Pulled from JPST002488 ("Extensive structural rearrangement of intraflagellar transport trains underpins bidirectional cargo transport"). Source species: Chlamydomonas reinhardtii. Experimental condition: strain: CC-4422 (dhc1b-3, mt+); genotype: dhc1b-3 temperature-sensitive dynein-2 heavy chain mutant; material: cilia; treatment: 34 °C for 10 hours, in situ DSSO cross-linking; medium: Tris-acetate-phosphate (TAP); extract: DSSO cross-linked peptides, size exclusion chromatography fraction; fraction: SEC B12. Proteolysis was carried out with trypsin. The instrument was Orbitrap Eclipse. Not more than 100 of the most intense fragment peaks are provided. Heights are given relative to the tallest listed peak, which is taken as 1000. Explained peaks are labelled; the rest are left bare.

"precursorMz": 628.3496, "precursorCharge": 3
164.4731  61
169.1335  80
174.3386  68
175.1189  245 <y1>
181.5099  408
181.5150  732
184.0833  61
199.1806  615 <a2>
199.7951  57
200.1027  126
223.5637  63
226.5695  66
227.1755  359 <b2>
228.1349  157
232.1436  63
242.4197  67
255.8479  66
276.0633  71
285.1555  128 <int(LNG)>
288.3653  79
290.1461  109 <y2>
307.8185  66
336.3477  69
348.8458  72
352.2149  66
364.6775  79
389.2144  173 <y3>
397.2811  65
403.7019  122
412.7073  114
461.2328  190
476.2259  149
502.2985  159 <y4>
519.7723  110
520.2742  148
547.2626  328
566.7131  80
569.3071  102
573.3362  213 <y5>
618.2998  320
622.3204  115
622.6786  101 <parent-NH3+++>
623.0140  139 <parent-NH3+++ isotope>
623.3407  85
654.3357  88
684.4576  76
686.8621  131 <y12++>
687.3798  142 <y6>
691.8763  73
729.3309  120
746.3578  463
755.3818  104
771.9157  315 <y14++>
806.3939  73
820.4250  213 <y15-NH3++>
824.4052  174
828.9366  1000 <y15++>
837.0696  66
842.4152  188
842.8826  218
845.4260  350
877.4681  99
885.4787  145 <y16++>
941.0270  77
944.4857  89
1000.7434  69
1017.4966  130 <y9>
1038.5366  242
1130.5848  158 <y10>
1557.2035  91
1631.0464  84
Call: LLNGLNKLNDTNALVDR (prob. 0.99)
Modified residues: none; Chemical formula: C80H139N25O27; Theoretical neutral mass: 1882.0272 Da; Source protein: AAA+ ATPase domain-containing protein (CHLRE_14g627576v5, A0A2K3CYE9); Protein positions: 2742-2758